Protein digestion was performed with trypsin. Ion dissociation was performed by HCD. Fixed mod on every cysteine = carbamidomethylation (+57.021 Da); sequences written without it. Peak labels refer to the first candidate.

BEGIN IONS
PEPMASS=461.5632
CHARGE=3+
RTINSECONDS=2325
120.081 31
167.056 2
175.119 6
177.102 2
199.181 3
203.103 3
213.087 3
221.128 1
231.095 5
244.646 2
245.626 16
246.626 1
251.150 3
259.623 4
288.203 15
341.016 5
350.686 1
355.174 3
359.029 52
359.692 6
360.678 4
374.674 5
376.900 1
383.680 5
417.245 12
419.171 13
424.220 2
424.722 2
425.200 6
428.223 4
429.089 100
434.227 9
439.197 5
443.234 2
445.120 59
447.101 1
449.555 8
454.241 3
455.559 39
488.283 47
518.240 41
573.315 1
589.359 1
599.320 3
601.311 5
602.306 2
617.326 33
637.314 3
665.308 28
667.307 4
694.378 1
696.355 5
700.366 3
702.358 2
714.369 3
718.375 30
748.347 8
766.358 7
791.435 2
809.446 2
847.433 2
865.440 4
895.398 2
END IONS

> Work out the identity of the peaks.
175.119 is y1, 288.203 is y2, 417.245 is y3, 488.283 is y4, 244.646 is y4(2+), 617.326 is y5, 718.375 is y6, 359.692 is y6(2+), 865.440 is y7, 419.171 is b3, 518.240 is b4, 259.623 is b4(2+), 665.308 is b5, 766.358 is b6, 383.680 is b6(2+), 895.398 is b7, 599.320 is y5-H2O, 700.366 is y6-H2O, 350.686 is y6-H2O(2+), 847.433 is y7-H2O, 424.220 is y7-H2O(2+), 355.174 is b3-CH4SO, 454.241 is b4-CH4SO, 601.311 is b5-CH4SO, 702.358 is b6-CH4SO, 748.347 is b6-H2O, 374.674 is b6-H2O(2+), 439.197 is b7-H2O(2+), 637.314 is a5, 455.559 is precursor-H2O(3+), 120.081 is imm(F), 424.722 is y7-H2O(2+) 13C

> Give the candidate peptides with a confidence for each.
{"RM(ox)DVFTEAELR": "99%"}

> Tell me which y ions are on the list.
y1, y2, y3, y4, y5, y6 and y7.

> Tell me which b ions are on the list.
b3, b4, b5, b6 and b7.